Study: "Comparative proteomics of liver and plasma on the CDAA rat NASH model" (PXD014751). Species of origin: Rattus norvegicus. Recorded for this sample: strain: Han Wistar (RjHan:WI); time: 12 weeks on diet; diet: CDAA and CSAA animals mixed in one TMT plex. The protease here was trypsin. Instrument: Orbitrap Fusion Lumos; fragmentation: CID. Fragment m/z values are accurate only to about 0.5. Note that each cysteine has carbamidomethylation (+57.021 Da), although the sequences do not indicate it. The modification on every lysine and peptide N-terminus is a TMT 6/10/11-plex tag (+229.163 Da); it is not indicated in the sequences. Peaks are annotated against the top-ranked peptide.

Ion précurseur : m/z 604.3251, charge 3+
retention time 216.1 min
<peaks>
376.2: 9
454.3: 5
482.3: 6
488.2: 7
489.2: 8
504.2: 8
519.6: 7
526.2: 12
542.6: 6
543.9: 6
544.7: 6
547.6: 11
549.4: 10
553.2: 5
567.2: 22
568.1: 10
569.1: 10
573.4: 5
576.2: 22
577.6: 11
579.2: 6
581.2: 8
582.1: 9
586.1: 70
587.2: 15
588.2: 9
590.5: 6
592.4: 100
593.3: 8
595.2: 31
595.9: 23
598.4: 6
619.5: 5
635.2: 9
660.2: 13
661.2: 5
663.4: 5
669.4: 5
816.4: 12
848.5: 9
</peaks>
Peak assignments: y_4 488.2 | b_8²⁺ 526.2 | b_9-H2O²⁺ 567.2 | b_9²⁺ 576.2 | y_5-NH3 586.1 | y_5-NH3 M+1 587.2 | b_10-H2O²⁺ 595.9 | y_6 660.2 | y_6 M+1 661.2 | b_5 669.4 | b_6 816.4
What it could be:
- LGVLGFFSTGDQNAR, 70%
Precursor neutral mass: 1809.953 Da